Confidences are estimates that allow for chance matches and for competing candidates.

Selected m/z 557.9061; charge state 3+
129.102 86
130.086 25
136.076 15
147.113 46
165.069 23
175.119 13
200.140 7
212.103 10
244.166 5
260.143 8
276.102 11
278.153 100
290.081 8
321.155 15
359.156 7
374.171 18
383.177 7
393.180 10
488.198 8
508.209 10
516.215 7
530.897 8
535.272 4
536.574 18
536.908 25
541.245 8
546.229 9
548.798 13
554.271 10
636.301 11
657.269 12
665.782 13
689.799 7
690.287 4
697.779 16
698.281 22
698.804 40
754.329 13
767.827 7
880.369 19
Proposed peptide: M(ox)QC(cam)EVKDEKDDMK 0.99
Modified residues: oxidation on M1 and carbamidomethylation on C3; Formula: C65H110N18O27S3; Intensity explained: 77%; Backbone bonds with an ion: 9 of 12; Order not fixed by the main ion series: M1-Q2, C3-E4, V5-K6
Explained peaks: 129.102 (y1-H2O) | 130.086 (y1-NH3) | 147.113 (y1) | 212.103 (b2-CH4SO) | 260.143 (y2-H2O) | 276.102 (b2) | 278.153 (y2) | 290.081 (internal C(cam)E) | 359.156 (internal KDD) | 374.171 (y6-H2O++) | 383.177 (y6++) | 393.180 (y3) | 488.198 (internal DEKD) | 508.209 (y4) | 536.574 (prec-CH4SO+++) | 536.908 (prec-CH4SO+++ iso1) | 554.271 (y9++) | 636.301 (y5) | 689.799 (y11-H2O++) | 690.287 (y11-NH3++) | 697.779 (b11++) | 698.281 (b11++ iso1) | 698.804 (y11++) | 754.329 (y12-NH3++) | 880.369 (y7)

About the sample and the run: The biological source of the sample is Homo sapiens. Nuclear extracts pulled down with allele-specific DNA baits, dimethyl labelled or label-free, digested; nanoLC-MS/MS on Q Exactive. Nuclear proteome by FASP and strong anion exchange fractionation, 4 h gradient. Recorded for this sample: strain: LoVo. The proteins had been digested by trypsin. Fragmentation type: HCD.